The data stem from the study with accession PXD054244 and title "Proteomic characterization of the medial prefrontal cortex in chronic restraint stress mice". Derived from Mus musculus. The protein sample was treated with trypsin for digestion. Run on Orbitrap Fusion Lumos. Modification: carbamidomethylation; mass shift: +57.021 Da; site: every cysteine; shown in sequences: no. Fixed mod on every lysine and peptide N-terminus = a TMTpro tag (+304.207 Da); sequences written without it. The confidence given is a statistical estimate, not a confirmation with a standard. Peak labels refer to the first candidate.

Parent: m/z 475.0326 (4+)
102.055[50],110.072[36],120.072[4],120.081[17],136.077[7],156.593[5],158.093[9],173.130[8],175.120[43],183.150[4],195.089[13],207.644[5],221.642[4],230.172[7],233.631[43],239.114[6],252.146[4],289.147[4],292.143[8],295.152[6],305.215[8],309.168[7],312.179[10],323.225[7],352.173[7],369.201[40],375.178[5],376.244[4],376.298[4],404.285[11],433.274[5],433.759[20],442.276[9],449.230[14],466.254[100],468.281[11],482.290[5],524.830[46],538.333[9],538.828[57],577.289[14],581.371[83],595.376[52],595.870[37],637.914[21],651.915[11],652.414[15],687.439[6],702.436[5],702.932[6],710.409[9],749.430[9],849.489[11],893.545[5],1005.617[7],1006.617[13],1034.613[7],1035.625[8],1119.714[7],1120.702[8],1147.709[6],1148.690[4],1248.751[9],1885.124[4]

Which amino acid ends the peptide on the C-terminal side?
Arginine (R).

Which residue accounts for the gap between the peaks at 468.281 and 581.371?
Taking the difference yields 113.090, in agreement with leucine or isoleucine (L/I), residue mass 113.084.

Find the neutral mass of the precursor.
Neutral mass: 1896.101 Da; formula: (m/z − 1.00728) × 4.

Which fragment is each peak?
y1 +R (175.12), y2 +H (312.18), y2++ (156.59), y3 +G (369.20), y4 +P (466.25), y4++ (233.63), b1 +Y (468.28), b2 +L (581.37), b3 +E (710.41), b4++ +R (433.76), b5++ +P (482.29), b6++ +L (538.83), b7++ +L (595.38), b8++ +L (651.92), y1-NH3 (158.09), y2-NH3 (295.15), y3-NH3 (352.17), y4-NH3 (449.23), y5-H2O (577.29), y5-H2O++ (289.15), b4-NH3 (849.49), int GH (195.09), int PGH (292.14), imm(E) (102.06), imm(H) (110.07), imm(Y) (136.08), tag ion (305.22), b8++ M+1 (652.41)

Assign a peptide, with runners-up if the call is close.
* YLERPLLLEPGHR (high, 99%)

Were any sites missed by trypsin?
Zero missed sites.

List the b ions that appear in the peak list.
b1, b2, b3, b4, b5, b6, b7 and b8.

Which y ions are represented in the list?
y1, y2, y3 and y4.

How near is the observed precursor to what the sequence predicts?
The computed m/z is 475.0299; the error is therefore +5.6 ppm.